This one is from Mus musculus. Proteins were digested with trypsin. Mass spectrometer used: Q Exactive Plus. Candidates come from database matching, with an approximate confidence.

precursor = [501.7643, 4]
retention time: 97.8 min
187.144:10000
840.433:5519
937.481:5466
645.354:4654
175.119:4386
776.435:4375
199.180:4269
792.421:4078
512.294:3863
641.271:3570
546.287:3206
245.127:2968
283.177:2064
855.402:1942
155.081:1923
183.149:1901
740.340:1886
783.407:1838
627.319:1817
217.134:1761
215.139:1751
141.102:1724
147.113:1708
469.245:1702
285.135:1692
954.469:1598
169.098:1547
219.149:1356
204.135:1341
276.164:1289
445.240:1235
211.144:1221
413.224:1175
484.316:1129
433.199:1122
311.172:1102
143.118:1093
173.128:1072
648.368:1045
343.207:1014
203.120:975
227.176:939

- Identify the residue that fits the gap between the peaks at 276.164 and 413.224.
  That is a gap of 137.060, so it matches histidine (H) (residue mass 137.059).

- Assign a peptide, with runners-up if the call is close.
  1. TIDAHGLM(ox)VLPGGVDVHTR | 99%

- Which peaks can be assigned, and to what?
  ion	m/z
y1	175.12
y2	276.16
y3	413.22
y4	512.29
y5	627.32
y7	783.41
y8	840.43
y9	937.48
y9^2	469.25
b2	215.14
b8	855.40
b9	954.47
a2	187.14
int PG	155.08
int LP-CO	183.15
int LP	211.14
int PGGV	311.17

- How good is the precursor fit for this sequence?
  Theory gives m/z 501.7637; the error is then +1.1 ppm.

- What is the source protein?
  Dihydropyrimidinase-related protein 4 (Dpysl4, O35098), residues 57 to 75.

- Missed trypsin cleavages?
  Missed sites: 0.

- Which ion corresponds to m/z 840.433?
  The ion at m/z 840.433 is y8, corresponding to the last 8 residues (GGVDVHTR), charge 1+.